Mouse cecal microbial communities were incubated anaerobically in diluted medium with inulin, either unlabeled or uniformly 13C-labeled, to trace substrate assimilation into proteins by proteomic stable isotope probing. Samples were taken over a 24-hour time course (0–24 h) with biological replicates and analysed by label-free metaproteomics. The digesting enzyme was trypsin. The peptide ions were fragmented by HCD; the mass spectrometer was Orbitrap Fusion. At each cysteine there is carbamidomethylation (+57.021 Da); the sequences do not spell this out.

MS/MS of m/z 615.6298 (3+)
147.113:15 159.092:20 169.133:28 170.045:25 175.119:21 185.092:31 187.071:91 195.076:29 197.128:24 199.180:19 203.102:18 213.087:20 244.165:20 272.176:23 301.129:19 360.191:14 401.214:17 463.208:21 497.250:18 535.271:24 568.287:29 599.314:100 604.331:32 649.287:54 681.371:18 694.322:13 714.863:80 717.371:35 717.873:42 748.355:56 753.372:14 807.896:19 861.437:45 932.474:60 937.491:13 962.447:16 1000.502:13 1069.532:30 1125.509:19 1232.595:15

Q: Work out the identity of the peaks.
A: {"y1 +R": 175.119, "y3 +QC": 463.208, "y4 +W": 649.287, "y5 +V": 748.355, "y6 +I": 861.437, "y7 +A": 932.474, "y8 +H": 1069.532, "y8²⁺": 535.271, "y9 +Y": 1232.595, "y11²⁺ +PV": 714.863, "y13²⁺ +GE": 807.896, "b2-H2O": 213.087, "a2": 203.102, "int. PV-CO": 169.133, "int. GE": 187.071, "int. PV": 197.128, "int. YH": 301.129, "int. PVY": 360.191, "int. PVYH": 497.250, "int. PVYHA": 568.287, "int. PVYHAI": 681.371, "immonium W": 159.092}

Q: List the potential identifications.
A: ETGEPVYHAIVWQCR, 0.99

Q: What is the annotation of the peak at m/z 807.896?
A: The ion y13²⁺ accounts for m/z 807.896: the last 13 residues (GEPVYHAIVWQCR), charge 2+.

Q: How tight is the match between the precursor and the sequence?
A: We calculate m/z 615.6298, so the error is 0.0 ppm.

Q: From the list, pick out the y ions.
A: y1, y3, y4, y5, y6, y7, y8, y9, y11 and y13.

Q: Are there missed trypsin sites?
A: It has none.